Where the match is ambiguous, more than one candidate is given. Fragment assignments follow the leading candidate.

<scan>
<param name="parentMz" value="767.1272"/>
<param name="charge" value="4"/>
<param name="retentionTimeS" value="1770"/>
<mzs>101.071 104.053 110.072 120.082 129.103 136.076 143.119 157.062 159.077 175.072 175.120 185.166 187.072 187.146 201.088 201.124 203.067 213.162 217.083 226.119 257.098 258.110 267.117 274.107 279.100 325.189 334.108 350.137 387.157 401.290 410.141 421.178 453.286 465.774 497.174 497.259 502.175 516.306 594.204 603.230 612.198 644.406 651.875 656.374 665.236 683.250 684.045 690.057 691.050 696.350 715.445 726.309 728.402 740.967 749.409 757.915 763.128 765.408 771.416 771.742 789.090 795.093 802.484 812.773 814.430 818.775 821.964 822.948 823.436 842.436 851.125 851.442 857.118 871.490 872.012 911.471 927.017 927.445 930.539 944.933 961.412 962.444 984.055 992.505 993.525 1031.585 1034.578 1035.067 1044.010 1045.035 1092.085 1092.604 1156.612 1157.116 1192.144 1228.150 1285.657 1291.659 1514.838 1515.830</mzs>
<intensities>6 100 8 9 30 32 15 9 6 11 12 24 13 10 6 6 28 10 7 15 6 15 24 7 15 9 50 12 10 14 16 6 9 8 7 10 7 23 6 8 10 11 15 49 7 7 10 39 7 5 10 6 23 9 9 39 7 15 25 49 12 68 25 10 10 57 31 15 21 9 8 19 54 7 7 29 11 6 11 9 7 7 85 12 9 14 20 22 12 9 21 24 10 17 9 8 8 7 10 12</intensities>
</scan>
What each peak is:
104.05 → M immonium
984.06 → y(18)(2+)
795.09 → y(22)(3+)
818.78 → y(23)(3+)
857.12 → y(24)(3+)
334.11 → b(3)
656.37 → y(18)(3+)
690.06 → y(19)(3+)
757.92 → y(14)(2+)
136.08 → Y immonium
821.96 → y(15)(2+)
911.47 → y(25)(3+)
203.07 → b(2)
802.48 → y(7)
771.42 → y(21)(3+)
728.40 → y(20)(3+)
1092.09 → y(20)(2+)
1034.58 → y(19)(2+)
1157.12 → y(21)(2+)+i
410.14 → int. DMY
226.12 → int. PQ
651.88 → y(12)(2+)
258.11 → int. DAA
279.10 → int. YD
1031.59 → y(9)
401.29 → y(3)
187.07 → int. DA
1515.83 → y(14)+i
350.14 → int. YDA
175.12 → y(1)
927.02 → y(17)-NH3(2+)
175.07 → a(2)
644.41 → y(5)
930.54 → y(8)
1514.84 → y(14)
612.20 → b(5)
1156.61 → y(21)(2+)
715.45 → y(6)
1192.14 → y(22)(2+)
453.29 → int. PQVK
325.19 → int. PQV
749.41 → y(14)-NH3(2+)
465.77 → y(8)(2+)
665.24 → b(6)-H2O
217.08 → int. DT
961.41 → b(18)(2+)
274.11 → int. DGT
871.49 → y(16)(2+)
497.17 → b(4)
201.09 → int. AE
101.07 → Q immonium
159.08 → int. GT
Sequences that fit:
* SDMYDAAEDTPQVKPDGTLTQSAKDILR [99%]
Modifications: none
Calculated monoisotopic mass: 3064.4659 Da
Precursor error: +4.5 ppm
Matched intensity: 66%
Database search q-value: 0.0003
Protein: Uncharacterized protein (C3Y92_04575, A0A4P6HIC2)
Residues: 3-30
Specificity: one end was not made by the enzyme
Order taken from the database: S1-D2, P11-Q12, P15-D16, G17-T18, K24-D25

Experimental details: The sample: material: cells; genotype: wild type; treatment: electron donor: methanol; dose: 20 mM; medium: sulfate basal medium with cobalt and vitamin B12; time: mid-exponential phase. Proteins were cut into peptides with trypsin. Measured on Orbitrap Exploris 480 (HCD).